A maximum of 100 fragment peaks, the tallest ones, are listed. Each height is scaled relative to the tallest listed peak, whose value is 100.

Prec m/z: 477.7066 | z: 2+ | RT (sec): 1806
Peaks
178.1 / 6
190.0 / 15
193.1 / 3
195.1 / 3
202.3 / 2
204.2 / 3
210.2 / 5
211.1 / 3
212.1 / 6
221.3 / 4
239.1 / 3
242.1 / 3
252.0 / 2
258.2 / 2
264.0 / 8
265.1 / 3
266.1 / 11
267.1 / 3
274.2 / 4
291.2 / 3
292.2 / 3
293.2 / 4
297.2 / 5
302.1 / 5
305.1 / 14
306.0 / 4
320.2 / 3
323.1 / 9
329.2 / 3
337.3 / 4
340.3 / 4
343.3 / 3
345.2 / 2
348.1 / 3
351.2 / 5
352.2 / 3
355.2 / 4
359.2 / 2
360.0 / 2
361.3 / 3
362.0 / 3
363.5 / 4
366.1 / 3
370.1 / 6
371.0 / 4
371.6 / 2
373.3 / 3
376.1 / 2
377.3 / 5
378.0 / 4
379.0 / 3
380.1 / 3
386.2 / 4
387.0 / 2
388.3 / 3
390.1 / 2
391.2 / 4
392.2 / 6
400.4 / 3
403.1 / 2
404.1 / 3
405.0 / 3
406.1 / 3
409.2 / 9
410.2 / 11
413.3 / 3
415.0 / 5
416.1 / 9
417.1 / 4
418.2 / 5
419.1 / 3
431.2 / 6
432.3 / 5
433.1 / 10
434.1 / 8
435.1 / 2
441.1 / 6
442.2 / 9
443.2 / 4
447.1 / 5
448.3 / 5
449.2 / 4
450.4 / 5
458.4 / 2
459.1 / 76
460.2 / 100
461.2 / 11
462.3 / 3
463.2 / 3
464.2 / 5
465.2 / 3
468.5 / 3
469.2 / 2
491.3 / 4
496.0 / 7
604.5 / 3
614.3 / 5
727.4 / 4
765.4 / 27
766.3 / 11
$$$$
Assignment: (+42.01)-M(+15.99)DWLM(+15.99)GK - very likely, 90%
PTMs: acetylation on the N-terminus, oxidation on M1 and oxidation on M5; Backbone bonds with an ion: 5 of 6; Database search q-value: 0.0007; From protein: MOB kinase activator 2 (MOB2, Q70IA6); Position in protein: 1-7; Organism: Homo sapiens; Observed mass: 953.399 Da; Stretches of unproven order: G6-K7
Peak labels:
204.2  y2
351.2  y3
464.2  y4
765.4  y6
190.0  b1
305.1  b2
766.3  y6 isotope

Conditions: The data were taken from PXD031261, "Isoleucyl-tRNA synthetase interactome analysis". Sample origin: Homo sapiens. Digested with trypsin. Instrument: Orbitrap Fusion Lumos; fragmentation: CID. Expect fragment mass errors of up to 0.5 m/z.